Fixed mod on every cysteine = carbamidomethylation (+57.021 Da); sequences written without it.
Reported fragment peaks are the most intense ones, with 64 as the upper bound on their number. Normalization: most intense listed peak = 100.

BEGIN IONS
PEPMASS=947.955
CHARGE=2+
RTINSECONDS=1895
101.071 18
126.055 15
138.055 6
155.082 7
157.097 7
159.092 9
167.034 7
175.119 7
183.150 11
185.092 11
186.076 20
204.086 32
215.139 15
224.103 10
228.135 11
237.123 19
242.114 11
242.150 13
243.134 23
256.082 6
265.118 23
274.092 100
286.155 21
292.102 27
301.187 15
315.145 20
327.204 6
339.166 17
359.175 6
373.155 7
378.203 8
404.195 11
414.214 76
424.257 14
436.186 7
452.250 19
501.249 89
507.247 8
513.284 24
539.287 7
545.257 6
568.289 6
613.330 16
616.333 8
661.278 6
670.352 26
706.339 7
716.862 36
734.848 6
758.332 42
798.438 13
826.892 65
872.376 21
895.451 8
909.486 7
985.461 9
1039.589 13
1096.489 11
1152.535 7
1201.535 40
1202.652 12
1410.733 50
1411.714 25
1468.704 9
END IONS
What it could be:
* LEPSGPIST[Formyl]INPCPPCK (prob. 50%)
* LEPSGPIS[Formyl]TINPCPPCK (prob. 40%)
The peaks do not settle the modification site.
Neutral mass: 1893.895 Da
Marked peaks (best match): y(3) 404.195; y(4) 501.249; y(5) 661.278; y(6) 758.332; y(7) 872.376; y(8) 985.461; y(10) 1201.535; y(12)++ 706.339; y(13) 1468.704; y(13)++ 734.848; y(15)++ 826.892; b(2) 243.134; y(9)-H2O 1096.489; a(2) 215.139; int. PSG-H2O 224.103; int. PSG 242.114; int. PSGP 339.166; int. PSGPI 452.250

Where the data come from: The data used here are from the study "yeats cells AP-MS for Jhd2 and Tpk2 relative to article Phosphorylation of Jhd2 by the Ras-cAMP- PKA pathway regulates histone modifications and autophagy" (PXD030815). Sample: Saccharomyces cerevisiae. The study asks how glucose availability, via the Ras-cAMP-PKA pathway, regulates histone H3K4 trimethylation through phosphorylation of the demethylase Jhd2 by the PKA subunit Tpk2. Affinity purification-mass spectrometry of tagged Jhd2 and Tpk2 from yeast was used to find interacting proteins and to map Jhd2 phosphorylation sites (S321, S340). Proteins were subjected to digestion with trypsin. Tandem mass spectra were obtained on Q Exactive HF by means of HCD fragmentation.